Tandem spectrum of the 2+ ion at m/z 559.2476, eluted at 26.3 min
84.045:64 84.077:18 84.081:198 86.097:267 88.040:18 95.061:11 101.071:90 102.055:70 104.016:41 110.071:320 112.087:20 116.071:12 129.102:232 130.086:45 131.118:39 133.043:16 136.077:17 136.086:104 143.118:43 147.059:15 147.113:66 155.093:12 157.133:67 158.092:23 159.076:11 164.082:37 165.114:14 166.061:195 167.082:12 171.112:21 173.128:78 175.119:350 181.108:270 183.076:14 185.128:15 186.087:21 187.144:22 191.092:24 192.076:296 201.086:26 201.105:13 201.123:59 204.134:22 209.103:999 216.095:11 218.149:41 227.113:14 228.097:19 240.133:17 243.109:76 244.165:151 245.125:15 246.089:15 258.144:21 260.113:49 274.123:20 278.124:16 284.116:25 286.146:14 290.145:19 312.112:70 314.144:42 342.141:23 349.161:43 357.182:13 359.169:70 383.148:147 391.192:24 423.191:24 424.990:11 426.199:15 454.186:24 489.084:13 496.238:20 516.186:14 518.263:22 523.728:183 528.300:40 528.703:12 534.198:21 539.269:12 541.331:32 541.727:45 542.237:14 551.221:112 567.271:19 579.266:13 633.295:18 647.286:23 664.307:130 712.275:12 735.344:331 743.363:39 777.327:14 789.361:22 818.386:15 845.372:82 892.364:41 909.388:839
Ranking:
1. AHC[Propionamide]AIC[Carbamidomethyl]TDR - likely
Matched peaks:
y1: 175.119
y2: 290.145
y3: 391.192
y4: 551.221
y5: 664.307
y6: 735.344
y7: 909.388
y8(2+): 523.728
b2: 209.103
b3: 383.148
b4: 454.186
b5: 567.271
y1-NH3: 158.092
y4-NH3: 534.198
y5-NH3: 647.286
y6-H2O(2+): 359.169
y7-NH3: 892.364
b2-H2O: 191.092
a2: 181.108
internal AI-CO: 157.133
internal AI: 185.128
internal C[Propionamide]A: 246.089
internal IC[Carbamidomethyl]: 274.123
internal HC[Propionamide]-CO: 284.116
internal HC[Propionamide]: 312.112
Imm-L/I: 86.097
Imm-D: 88.040
Imm-H: 110.071
Imm-R-NH3: 112.087
Imm-C(cam): 133.043

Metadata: Taxonomy: Mus musculus. Sample conditions: strain: Pkd1 flox/flox; Pax8rtTA; TetOCre; material: primary kidney cell culture; extract: anti-Anks3 immunoprecipitate, 75 kDa gel band. Cleavage enzyme: trypsin. What were the spectra measured on? Q Exactive Plus.